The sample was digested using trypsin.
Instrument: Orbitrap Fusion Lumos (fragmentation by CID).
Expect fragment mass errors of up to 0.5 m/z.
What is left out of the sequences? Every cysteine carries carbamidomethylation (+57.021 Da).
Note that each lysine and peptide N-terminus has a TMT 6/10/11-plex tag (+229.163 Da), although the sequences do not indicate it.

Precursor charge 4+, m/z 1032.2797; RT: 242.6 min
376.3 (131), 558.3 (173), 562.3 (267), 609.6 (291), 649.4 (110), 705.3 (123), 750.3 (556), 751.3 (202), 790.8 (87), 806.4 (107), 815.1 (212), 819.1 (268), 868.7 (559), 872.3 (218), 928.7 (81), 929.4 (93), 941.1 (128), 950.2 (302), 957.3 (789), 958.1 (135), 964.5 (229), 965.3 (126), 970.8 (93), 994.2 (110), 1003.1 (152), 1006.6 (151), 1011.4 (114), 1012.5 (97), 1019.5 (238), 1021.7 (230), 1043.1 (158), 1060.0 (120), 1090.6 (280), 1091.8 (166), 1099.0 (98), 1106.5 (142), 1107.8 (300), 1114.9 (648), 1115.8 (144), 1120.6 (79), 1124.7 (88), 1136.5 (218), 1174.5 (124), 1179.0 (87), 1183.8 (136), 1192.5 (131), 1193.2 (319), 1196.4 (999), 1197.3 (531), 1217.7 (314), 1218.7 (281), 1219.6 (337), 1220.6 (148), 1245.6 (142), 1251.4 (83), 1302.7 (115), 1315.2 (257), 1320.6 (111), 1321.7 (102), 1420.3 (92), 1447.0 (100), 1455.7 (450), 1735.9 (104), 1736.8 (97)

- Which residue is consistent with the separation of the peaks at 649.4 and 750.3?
  The residue mass of threonine (T) is 101.0, which matches the gap of 100.9.

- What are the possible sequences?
  NTIFTNVAETSDGGVYWEGIDEPLAPGVTITSWK
Match confidence: 99%
Lower-ranked matches: none close

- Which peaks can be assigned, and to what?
  y1 +K = 376.3, y2 +W = 562.3, y3 +S = 649.4, y4 +T = 750.3, y6 +TI = 964.5, y8 +GV = 1120.6, y9 +P = 1217.7, y9²⁺ = 609.6, y15²⁺ = 928.7, y16²⁺ +G = 957.3, y17²⁺ +E = 1021.7, y18²⁺ +W = 1114.9, y19²⁺ +Y = 1196.4, y20²⁺ +V = 1245.6, b3 +NTI = 558.3, b4 +F = 705.3, b5 +T = 806.4, b7 +NV = 1019.5, b8 +A = 1090.6, b9 +E = 1219.6, b10 +T = 1320.6, b15 = 1735.9, b16²⁺ +Y = 950.2, b17²⁺ +W = 1043.1, b18²⁺ +E = 1107.8, b19²⁺ +G = 1136.5, b20²⁺ +I = 1192.5, b20-H2O²⁺ = 1183.8, y22²⁺ or b10-H2O = 1302.7, y4 isotope = 751.3, y6 isotope = 965.3, y9 isotope = 1218.7, b9 isotope = 1220.6, b10 isotope = 1321.7, b15 isotope = 1736.8

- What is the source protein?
  Phosphoenolpyruvate carboxykinase, cytosolic [GTP] (Pck1, P07379), residues 354 to 387.